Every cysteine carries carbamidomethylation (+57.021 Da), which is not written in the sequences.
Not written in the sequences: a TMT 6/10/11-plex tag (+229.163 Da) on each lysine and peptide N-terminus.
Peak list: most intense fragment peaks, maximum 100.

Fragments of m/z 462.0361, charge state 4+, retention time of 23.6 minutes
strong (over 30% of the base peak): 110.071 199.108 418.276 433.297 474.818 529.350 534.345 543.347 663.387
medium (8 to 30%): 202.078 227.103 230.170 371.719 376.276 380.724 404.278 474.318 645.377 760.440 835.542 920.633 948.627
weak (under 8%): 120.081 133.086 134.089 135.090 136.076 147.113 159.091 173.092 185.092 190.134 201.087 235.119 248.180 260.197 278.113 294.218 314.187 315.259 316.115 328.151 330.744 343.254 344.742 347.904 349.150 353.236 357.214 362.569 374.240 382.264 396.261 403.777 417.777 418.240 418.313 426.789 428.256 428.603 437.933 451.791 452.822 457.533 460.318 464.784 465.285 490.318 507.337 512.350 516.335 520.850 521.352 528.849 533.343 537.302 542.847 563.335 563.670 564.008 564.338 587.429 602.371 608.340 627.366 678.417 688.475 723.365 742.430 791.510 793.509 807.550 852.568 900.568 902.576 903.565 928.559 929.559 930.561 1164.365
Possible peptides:
* KTFLHPETGK: confident
Mods: only the fixed ones
Error: +1.3 ppm
Matched intensity: 71%
Bond coverage: 9 of 9
Residues the ladder does not order: none
Fragment annotation:
ion	m/z
immonium H	110.071
immonium F	120.081
PE-CO internal	199.108
PE internal	227.103
intact tag	230.170
HP internal	235.119
b_1^2+	294.218
PET internal	328.151
b_2^2+	344.742
b_5^3+	362.569
y_5-H2O^2+	371.719
y_1	376.276
y_5^2+	380.724
b_3^2+	418.276
y_2	433.297
b_7^3+	437.933
prec-H2O^4+	457.533
b_4^2+	474.818
y_3-H2O	516.335
y_3	534.345
b_5^2+	543.347
b_1	587.429
y_4-H2O	645.377
y_4	663.387
b_2	688.475
y_5-H2O	742.430
y_5	760.440
a_3	807.550
b_3	835.542
a_4	920.633
b_4	948.627

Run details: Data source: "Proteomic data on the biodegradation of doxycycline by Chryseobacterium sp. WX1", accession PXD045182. Taxon: Chryseobacterium sp. P567. Recorded for this sample: strain: WX1; material: cells; time: 24 h; medium: doxycycline degradation medium. The peptides come from proteins digested with trypsin. The mass spectrometer used was Orbitrap Exploris 480, with HCD as the fragmentation method.